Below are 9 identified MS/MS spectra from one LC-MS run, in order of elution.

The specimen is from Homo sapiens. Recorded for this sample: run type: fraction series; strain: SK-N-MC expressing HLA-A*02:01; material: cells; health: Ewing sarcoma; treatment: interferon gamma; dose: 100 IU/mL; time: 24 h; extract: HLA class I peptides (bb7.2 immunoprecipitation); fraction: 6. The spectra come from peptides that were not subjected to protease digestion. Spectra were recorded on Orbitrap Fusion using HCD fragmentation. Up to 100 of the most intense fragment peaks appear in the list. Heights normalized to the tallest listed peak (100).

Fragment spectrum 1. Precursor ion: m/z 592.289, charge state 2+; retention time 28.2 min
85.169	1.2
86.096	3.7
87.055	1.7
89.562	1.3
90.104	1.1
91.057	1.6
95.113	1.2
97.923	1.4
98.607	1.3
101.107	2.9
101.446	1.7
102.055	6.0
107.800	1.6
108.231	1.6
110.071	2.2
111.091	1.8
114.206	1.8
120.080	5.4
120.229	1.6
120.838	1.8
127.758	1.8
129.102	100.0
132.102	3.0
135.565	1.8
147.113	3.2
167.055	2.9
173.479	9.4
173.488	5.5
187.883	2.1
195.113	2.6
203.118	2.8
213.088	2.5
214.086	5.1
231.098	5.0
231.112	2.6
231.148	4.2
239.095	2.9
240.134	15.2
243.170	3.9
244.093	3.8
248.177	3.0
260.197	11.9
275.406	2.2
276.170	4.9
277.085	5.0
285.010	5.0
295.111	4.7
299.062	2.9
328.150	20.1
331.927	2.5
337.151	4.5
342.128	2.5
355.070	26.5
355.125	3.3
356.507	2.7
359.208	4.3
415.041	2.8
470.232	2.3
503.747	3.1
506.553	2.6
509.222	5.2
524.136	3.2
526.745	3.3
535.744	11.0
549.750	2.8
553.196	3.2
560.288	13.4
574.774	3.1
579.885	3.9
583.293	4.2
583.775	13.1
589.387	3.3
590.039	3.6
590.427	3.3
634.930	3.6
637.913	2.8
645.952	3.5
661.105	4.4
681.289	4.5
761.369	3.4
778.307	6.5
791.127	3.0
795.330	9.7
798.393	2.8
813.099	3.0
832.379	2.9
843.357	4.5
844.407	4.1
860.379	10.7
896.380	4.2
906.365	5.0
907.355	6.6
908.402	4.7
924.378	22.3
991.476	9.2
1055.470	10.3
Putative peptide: KFM(+15.99)EENEKL
How sure: 99%
Not ruled out: -
From protein: B-cell receptor-associated protein 29 (BCAP29, Q9UHQ4)
Peak annotations:
m/z 132.102: y1
m/z 260.197: y2
m/z 761.369: y6
m/z 908.402: y7
m/z 1055.470: y8
m/z 276.170: b2
m/z 681.289: b5
m/z 795.330: b6
m/z 924.378: b7
m/z 243.170: y2-NH3
m/z 844.407: y7-CH4SO
m/z 991.476: y8-CH4SO
m/z 359.208: b3-CH4SO
m/z 778.307: b6-NH3
m/z 860.379: b7-CH4SO
m/z 906.365: b7-H2O
m/z 907.355: b7-NH3
m/z 101.107: a1
m/z 248.177: a2
m/z 896.380: a7
m/z 560.288: precursor-CH4SO^2
m/z 583.775: precursor-NH3^2
m/z 553.196: internal FM(+15.99)EE
m/z 86.096: immonium L/I
m/z 87.055: immonium N
m/z 102.055: immonium E
m/z 120.080: immonium F

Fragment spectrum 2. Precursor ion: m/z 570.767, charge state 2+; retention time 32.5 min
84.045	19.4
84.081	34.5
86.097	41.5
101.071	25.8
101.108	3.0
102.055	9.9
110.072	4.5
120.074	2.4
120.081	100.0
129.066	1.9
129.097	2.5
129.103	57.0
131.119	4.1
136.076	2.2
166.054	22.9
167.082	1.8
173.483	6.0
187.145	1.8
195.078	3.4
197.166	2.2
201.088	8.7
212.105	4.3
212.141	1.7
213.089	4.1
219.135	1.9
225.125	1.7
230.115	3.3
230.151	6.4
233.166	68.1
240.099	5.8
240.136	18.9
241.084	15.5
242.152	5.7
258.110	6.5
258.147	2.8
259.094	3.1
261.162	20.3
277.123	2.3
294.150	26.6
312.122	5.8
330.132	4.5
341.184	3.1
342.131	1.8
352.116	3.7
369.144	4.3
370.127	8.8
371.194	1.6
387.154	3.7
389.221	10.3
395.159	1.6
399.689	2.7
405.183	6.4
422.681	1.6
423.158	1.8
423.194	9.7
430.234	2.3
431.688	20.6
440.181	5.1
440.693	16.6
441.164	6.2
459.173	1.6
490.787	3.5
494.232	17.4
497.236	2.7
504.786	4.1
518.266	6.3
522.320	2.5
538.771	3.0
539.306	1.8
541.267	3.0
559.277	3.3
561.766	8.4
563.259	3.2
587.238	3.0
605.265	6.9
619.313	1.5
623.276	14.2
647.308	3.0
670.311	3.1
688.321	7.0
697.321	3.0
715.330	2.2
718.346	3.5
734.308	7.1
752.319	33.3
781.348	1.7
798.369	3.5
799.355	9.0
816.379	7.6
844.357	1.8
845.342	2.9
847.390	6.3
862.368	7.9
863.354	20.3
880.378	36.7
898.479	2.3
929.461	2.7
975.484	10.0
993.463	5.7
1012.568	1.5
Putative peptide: FLQEEAEKM(+15.99)
How sure: 99%
Not ruled out: -
From protein: Plectin (PLEC, Q15149)
Peak annotations:
m/z 166.054: y1
m/z 294.150: y2
m/z 423.194: y3
m/z 494.232: y4
m/z 623.276: y5
m/z 752.319: y6
m/z 880.378: y7
m/z 440.693: y7^2
m/z 993.463: y8
m/z 497.236: y8^2
m/z 261.162: b2
m/z 389.221: b3
m/z 518.266: b4
m/z 647.308: b5
m/z 718.346: b6
m/z 847.390: b7
m/z 975.484: b8
m/z 230.151: y2-CH4SO
m/z 277.123: y2-NH3
m/z 405.183: y3-H2O
m/z 430.234: y4-CH4SO
m/z 559.277: y5-CH4SO
m/z 605.265: y5-H2O
m/z 688.321: y6-CH4SO
m/z 734.308: y6-H2O
m/z 816.379: y7-CH4SO
m/z 862.368: y7-H2O
m/z 863.354: y7-NH3
m/z 431.688: y7-H2O^2
m/z 929.461: y8-CH4SO
m/z 233.166: a2
m/z 619.313: a5
m/z 538.771: precursor-CH4SO^2
m/z 561.766: precursor-H2O^2
m/z 201.088: internal EA
m/z 230.115: internal QE-CO
m/z 240.099: internal QE-H2O
m/z 240.136: internal EK-H2O
m/z 241.084: internal EE-H2O
m/z 242.152: internal LQ
m/z 258.110: internal QE
m/z 258.147: internal EK
m/z 259.094: internal EE
m/z 312.122: internal EEA-H2O
m/z 330.132: internal EEA
m/z 369.144: internal QEE-H2O
m/z 371.194: internal LQE
m/z 387.154: internal QEE
m/z 459.173: internal EEAE
m/z 84.045: immonium E-H2O
m/z 84.081: immonium K-NH3
m/z 86.097: immonium L/I
m/z 101.071: immonium Q
m/z 101.108: immonium K
m/z 102.055: immonium E
m/z 120.081: immonium F

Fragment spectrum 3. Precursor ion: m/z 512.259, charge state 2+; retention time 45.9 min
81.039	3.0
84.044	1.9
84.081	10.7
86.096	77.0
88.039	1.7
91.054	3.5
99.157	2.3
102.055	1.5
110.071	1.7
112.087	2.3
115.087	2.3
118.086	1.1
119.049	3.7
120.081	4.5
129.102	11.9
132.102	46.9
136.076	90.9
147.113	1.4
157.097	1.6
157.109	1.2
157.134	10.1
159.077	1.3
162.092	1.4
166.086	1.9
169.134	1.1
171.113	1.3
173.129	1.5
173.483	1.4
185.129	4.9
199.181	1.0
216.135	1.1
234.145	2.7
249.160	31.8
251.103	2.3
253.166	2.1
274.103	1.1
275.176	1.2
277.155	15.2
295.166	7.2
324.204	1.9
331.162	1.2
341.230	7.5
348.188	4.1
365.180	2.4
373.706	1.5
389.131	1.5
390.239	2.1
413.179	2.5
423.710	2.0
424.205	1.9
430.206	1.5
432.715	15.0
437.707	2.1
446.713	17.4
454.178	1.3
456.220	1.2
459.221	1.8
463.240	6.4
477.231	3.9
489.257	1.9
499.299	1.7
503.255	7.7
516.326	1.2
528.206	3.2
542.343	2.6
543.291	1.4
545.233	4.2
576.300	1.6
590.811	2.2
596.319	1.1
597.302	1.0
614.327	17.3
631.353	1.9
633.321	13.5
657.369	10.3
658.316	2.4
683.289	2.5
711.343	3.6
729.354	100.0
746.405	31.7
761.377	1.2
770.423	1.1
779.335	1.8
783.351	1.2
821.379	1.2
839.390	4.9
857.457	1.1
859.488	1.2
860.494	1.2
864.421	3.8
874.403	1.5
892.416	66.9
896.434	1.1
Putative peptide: ALRTGDDYI
How sure: 99%
Not ruled out: -
From protein: Transcription elongation factor A protein 1 (TCEA1, P23193)
Peak annotations:
m/z 132.102: y1
m/z 295.166: y2
m/z 683.289: y6
m/z 839.390: y7
m/z 185.129: b2
m/z 341.230: b3
m/z 499.299: b5
m/z 614.327: b6
m/z 729.354: b7
m/z 365.180: b7^2
m/z 892.416: b8
m/z 446.713: b8^2
m/z 277.155: y2-H2O
m/z 821.379: y7-H2O
m/z 324.204: b3-NH3
m/z 596.319: b6-H2O
m/z 597.302: b6-NH3
m/z 711.343: b7-H2O
m/z 874.403: b8-H2O
m/z 437.707: b8-H2O^2
m/z 157.134: a2
m/z 864.421: a8
m/z 503.255: precursor-H2O^2
m/z 159.077: internal TG
m/z 274.103: internal TGD
m/z 389.131: internal TGDD
m/z 430.206: internal RTGD
m/z 86.096: immonium L/I
m/z 88.039: immonium D
m/z 112.087: immonium R-NH3
m/z 136.076: immonium Y

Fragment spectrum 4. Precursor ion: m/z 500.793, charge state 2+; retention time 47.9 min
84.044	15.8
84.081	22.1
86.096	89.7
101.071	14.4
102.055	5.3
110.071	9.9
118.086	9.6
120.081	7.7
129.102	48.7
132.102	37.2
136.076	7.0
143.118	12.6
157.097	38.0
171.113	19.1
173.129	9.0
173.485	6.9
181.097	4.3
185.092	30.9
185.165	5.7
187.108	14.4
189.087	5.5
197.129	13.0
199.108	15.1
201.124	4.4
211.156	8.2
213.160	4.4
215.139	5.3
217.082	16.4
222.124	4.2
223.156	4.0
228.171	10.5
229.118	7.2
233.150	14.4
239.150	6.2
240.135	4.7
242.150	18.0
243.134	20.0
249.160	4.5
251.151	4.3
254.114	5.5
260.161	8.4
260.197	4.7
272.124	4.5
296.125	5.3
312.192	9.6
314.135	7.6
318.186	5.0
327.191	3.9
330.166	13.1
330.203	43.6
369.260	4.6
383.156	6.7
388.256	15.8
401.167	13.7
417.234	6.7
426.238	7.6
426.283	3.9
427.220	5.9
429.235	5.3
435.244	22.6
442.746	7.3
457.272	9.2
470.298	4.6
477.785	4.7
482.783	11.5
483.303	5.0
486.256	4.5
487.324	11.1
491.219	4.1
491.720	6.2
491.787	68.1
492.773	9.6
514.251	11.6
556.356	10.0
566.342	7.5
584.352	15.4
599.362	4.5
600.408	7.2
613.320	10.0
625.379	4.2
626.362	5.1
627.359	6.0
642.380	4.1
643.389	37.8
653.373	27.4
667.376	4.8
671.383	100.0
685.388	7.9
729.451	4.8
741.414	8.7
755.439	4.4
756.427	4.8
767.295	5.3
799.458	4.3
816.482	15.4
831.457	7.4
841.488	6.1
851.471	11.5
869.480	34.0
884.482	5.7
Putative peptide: RVLGGTSPTL
How sure: 99%
Not ruled out: -
From protein: Transmembrane protein 94 (TMEM94, Q12767)
Peak annotations:
m/z 132.102: y1
m/z 233.150: y2
m/z 330.203: y3
m/z 417.234: y4
m/z 369.260: b3
m/z 426.283: b4
m/z 483.303: b5
m/z 584.352: b6
m/z 671.383: b7
m/z 869.480: b9
m/z 435.244: b9^2
m/z 215.139: y2-H2O
m/z 312.192: y3-H2O
m/z 239.150: b2-NH3
m/z 566.342: b6-H2O
m/z 653.373: b7-H2O
m/z 327.191: b7-H2O^2
m/z 851.471: b9-H2O
m/z 426.238: b9-H2O^2
m/z 556.356: a6
m/z 643.389: a7
m/z 841.488: a9
m/z 491.787: precursor-H2O^2
m/z 143.118: internal LG-CO
m/z 171.113: internal LG
m/z 181.097: internal PT-H2O
m/z 185.165: internal VL-CO
m/z 189.087: internal TS
m/z 199.108: internal PT
m/z 213.160: internal VL
m/z 86.096: immonium L/I
Likely co-fragmented peptide: SPSEIVKQI [z=2] - b2 185.092, y2 260.161, b3 272.124, y3 388.256, b4 401.167, y4 487.324, b5 514.251, y5 600.408, b6 613.320, y6 729.451, b7 741.414, y7 816.482

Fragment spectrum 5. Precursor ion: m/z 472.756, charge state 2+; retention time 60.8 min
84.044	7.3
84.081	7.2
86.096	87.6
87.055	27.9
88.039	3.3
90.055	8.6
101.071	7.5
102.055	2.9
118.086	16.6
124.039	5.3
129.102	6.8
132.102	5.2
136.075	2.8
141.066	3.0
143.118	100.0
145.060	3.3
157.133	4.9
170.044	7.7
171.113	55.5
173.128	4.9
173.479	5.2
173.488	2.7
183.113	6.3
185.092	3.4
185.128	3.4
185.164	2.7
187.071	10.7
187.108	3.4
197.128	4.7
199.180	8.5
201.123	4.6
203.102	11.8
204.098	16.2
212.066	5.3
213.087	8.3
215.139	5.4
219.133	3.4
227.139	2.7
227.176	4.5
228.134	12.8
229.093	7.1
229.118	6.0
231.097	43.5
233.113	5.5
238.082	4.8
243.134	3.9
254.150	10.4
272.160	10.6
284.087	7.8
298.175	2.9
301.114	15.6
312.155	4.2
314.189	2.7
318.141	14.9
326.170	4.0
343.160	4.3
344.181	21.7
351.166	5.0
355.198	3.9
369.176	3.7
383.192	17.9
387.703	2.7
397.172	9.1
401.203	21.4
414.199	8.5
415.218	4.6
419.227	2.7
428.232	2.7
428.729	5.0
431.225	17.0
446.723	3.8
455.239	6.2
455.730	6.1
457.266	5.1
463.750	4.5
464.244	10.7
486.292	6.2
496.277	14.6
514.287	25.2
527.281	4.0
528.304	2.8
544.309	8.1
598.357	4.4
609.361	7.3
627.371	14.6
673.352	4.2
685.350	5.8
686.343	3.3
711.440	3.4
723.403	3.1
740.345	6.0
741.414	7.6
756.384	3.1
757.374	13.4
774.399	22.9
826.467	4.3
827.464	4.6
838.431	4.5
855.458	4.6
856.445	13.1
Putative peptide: AVTEILNNA
How sure: 99%
Not ruled out: -
From protein: 26S proteasome non-ATPase regulatory subunit 5 (PSMD5, Q16401)
Peak annotations:
m/z 90.055: y1
m/z 204.098: y2
m/z 318.141: y3
m/z 431.225: y4
m/z 544.309: y5
m/z 673.352: y6
m/z 774.399: y7
m/z 171.113: b2
m/z 272.160: b3
m/z 401.203: b4
m/z 514.287: b5
m/z 627.371: b6
m/z 741.414: b7
m/z 855.458: b8
m/z 187.071: y2-NH3
m/z 301.114: y3-NH3
m/z 414.199: y4-NH3
m/z 527.281: y5-NH3
m/z 756.384: y7-H2O
m/z 757.374: y7-NH3
m/z 856.445: y8-NH3
m/z 254.150: b3-H2O
m/z 383.192: b4-H2O
m/z 496.277: b5-H2O
m/z 609.361: b6-H2O
m/z 723.403: b7-H2O
m/z 838.431: b8-NH3
m/z 143.118: a2
m/z 486.292: a5
m/z 827.464: a8
m/z 463.750: precursor-H2O^2
m/z 464.244: precursor-NH3^2
m/z 173.128: internal VT-CO
m/z 183.113: internal VT-H2O
m/z 199.180: internal IL-CO
m/z 201.123: internal VT
m/z 203.102: internal TE-CO
m/z 213.087: internal TE-H2O
m/z 215.139: internal EI-CO
m/z 227.176: internal IL
m/z 228.134: internal LN
m/z 229.093: internal NN
m/z 231.097: internal TE
m/z 243.134: internal EI
m/z 326.170: internal TEI-H2O
m/z 344.181: internal TEI
m/z 457.266: internal TEIL
m/z 84.044: immonium E-H2O
m/z 86.096: immonium L/I
m/z 87.055: immonium N
m/z 102.055: immonium E

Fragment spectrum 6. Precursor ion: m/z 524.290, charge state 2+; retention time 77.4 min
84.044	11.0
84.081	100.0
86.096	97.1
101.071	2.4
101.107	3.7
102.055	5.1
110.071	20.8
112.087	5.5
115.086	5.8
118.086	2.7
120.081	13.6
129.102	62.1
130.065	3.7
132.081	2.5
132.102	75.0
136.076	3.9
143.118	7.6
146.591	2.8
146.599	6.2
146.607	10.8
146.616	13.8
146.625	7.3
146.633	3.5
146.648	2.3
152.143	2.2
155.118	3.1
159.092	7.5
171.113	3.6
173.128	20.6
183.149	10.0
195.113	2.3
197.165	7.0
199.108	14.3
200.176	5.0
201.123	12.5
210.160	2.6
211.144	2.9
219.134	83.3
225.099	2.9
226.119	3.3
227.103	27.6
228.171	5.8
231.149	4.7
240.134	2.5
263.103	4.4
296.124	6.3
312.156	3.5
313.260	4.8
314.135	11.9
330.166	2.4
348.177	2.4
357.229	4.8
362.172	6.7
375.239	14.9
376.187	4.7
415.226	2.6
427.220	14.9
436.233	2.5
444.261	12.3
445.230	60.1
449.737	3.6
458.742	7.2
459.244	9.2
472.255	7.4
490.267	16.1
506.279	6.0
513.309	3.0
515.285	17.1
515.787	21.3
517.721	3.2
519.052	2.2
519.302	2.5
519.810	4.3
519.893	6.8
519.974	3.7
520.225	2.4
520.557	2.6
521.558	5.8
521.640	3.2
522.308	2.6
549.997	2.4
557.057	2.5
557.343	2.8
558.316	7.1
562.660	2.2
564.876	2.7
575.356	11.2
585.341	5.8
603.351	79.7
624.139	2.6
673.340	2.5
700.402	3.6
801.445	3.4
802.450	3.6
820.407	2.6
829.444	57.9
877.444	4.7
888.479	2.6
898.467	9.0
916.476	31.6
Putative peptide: KVFDLPESL
How sure: 99%
Not ruled out: -
Peak annotations:
m/z 132.102: y1
m/z 219.134: y2
m/z 348.177: y3
m/z 445.230: y4
m/z 558.316: y5
m/z 673.340: y6
m/z 820.407: y7
m/z 228.171: b2
m/z 375.239: b3
m/z 490.267: b4
m/z 603.351: b5
m/z 700.402: b6
m/z 829.444: b7
m/z 415.226: b7^2
m/z 916.476: b8
m/z 458.742: b8^2
m/z 201.123: y2-H2O
m/z 330.166: y3-H2O
m/z 427.220: y4-H2O
m/z 210.160: b2-H2O
m/z 211.144: b2-NH3
m/z 357.229: b3-H2O
m/z 472.255: b4-H2O
m/z 585.341: b5-H2O
m/z 898.467: b8-H2O
m/z 449.737: b8-H2O^2
m/z 101.107: a1
m/z 200.176: a2
m/z 575.356: a5
m/z 888.479: a8
m/z 515.285: precursor-H2O^2
m/z 199.108: internal PE-CO
m/z 227.103: internal PE
m/z 263.103: internal FD
m/z 296.124: internal PES-H2O
m/z 314.135: internal PES
m/z 362.172: internal VFD
m/z 376.187: internal FDL
m/z 84.044: immonium E-H2O
m/z 84.081: immonium K-NH3
m/z 86.096: immonium L/I
m/z 102.055: immonium E
m/z 120.081: immonium F
m/z 515.787: precursor-H2O^2 13C

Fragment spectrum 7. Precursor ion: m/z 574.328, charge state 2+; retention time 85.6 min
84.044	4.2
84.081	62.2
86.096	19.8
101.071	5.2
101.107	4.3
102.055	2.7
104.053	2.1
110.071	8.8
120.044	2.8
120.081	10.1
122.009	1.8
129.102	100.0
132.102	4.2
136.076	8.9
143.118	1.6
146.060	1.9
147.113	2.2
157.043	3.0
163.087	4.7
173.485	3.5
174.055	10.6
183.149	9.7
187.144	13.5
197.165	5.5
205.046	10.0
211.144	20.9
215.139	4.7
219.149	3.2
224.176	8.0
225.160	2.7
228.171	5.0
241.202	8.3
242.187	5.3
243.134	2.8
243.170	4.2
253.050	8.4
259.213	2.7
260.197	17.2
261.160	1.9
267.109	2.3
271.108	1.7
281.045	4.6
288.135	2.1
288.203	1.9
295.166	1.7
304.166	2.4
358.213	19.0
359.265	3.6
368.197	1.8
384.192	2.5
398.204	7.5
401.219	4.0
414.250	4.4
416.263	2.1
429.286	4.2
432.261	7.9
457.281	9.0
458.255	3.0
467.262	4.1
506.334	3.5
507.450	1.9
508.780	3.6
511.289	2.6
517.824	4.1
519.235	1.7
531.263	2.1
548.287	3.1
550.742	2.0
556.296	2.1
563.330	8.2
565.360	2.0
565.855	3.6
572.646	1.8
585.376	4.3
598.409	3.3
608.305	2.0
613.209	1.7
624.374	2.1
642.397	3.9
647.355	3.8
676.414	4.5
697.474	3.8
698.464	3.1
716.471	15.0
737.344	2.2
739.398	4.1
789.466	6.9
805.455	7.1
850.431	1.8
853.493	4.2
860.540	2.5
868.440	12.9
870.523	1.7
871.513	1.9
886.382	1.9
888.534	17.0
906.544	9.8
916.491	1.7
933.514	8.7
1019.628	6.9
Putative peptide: TLQEIFQRL
How sure: 90%
Not ruled out: -
From protein: Josephin-1 (JOSD1, Q15040)
Peak annotations:
m/z 132.102: y1
m/z 288.203: y2
m/z 416.263: y3
m/z 563.330: y4
m/z 676.414: y5
m/z 805.455: y6
m/z 933.514: y7
m/z 467.262: y7^2
m/z 215.139: b2
m/z 508.780: b8^2
m/z 916.491: y7-NH3
m/z 458.255: y7-H2O^2
m/z 187.144: a2
m/z 84.044: immonium E-H2O
m/z 86.096: immonium L/I
m/z 101.071: immonium Q
m/z 102.055: immonium E
m/z 120.081: immonium F

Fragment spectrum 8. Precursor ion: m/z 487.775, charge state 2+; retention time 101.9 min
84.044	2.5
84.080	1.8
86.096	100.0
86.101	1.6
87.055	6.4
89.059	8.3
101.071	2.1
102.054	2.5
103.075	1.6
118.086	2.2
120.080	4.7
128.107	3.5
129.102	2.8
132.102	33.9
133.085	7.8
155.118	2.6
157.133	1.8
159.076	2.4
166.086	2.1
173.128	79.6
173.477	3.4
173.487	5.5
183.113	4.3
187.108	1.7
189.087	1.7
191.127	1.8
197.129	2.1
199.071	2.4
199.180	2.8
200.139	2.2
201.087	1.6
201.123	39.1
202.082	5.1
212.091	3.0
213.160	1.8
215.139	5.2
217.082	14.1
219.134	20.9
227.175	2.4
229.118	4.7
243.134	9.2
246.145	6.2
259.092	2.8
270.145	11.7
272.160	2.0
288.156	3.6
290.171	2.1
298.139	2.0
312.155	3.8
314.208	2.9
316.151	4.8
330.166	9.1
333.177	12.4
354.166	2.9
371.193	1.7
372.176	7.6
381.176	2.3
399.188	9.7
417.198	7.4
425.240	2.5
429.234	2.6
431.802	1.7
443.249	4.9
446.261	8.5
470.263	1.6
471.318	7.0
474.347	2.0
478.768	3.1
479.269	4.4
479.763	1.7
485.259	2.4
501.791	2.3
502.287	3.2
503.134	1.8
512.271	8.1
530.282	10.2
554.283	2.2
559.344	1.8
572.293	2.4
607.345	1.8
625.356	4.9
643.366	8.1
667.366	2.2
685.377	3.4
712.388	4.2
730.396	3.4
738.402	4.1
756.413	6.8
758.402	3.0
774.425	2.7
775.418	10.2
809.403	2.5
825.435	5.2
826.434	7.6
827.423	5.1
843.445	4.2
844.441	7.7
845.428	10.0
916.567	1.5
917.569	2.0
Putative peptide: TVLEELASI
How sure: 99%
Not ruled out: -
From protein: Ran-binding protein 9 (RANBP9, Q96S59)
Peak annotations:
m/z 132.102: y1
m/z 219.134: y2
m/z 290.171: y3
m/z 774.425: y7
m/z 201.123: b2
m/z 314.208: b3
m/z 443.249: b4
m/z 572.293: b5
m/z 685.377: b6
m/z 756.413: b7
m/z 843.445: b8
m/z 272.160: y3-H2O
m/z 183.113: b2-H2O
m/z 425.240: b4-H2O
m/z 554.283: b5-H2O
m/z 667.366: b6-H2O
m/z 738.402: b7-H2O
m/z 825.435: b8-H2O
m/z 173.128: a2
m/z 478.768: precursor-H2O^2
m/z 159.076: internal AS
m/z 213.160: internal VL
m/z 215.139: internal LE-CO
m/z 243.134: internal LE
m/z 259.092: internal EE
m/z 354.166: internal LEE-H2O
m/z 372.176: internal LEE
m/z 485.259: internal LEEL
m/z 84.044: immonium E-H2O
m/z 86.096: immonium L/I
m/z 102.054: immonium E

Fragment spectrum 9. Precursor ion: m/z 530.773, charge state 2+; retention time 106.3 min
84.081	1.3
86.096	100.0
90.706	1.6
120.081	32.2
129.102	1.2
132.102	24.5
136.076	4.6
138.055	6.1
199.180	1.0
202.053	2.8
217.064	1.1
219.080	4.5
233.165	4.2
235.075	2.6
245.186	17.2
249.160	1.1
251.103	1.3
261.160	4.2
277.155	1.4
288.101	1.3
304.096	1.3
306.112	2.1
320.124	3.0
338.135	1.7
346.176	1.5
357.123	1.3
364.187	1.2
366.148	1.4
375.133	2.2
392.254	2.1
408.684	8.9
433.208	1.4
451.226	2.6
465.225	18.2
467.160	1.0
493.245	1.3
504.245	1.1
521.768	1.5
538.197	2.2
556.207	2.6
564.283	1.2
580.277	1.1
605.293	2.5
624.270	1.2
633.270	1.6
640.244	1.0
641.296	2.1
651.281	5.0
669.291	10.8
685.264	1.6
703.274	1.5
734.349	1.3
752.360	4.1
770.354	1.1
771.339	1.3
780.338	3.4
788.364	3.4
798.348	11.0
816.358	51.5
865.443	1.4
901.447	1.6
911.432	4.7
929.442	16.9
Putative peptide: AM(+15.99)SSYLFII
How sure: 99%
Not ruled out: -
Peak annotations:
m/z 132.102: y1
m/z 245.186: y2
m/z 392.254: y3
m/z 219.080: b2
m/z 306.112: b3
m/z 556.207: b5
m/z 669.291: b6
m/z 816.358: b7
m/z 929.442: b8
m/z 288.101: b3-H2O
m/z 375.133: b4-H2O
m/z 538.197: b5-H2O
m/z 605.293: b6-CH4SO
m/z 651.281: b6-H2O
m/z 752.360: b7-CH4SO
m/z 798.348: b7-H2O
m/z 865.443: b8-CH4SO
m/z 911.432: b8-H2O
m/z 641.296: a6
m/z 788.364: a7
m/z 901.447: a8
m/z 521.768: precursor-H2O^2
m/z 217.064: internal M(+15.99)S-H2O
m/z 233.165: internal LF-CO
m/z 235.075: internal M(+15.99)S
m/z 249.160: internal YL-CO
m/z 251.103: internal SY
m/z 261.160: internal LF
m/z 277.155: internal YL
m/z 320.124: internal SSY-H2O
m/z 338.135: internal SSY
m/z 346.176: internal SYL-H2O
m/z 364.187: internal SYL
m/z 86.096: immonium L/I
m/z 120.081: immonium F
m/z 136.076: immonium Y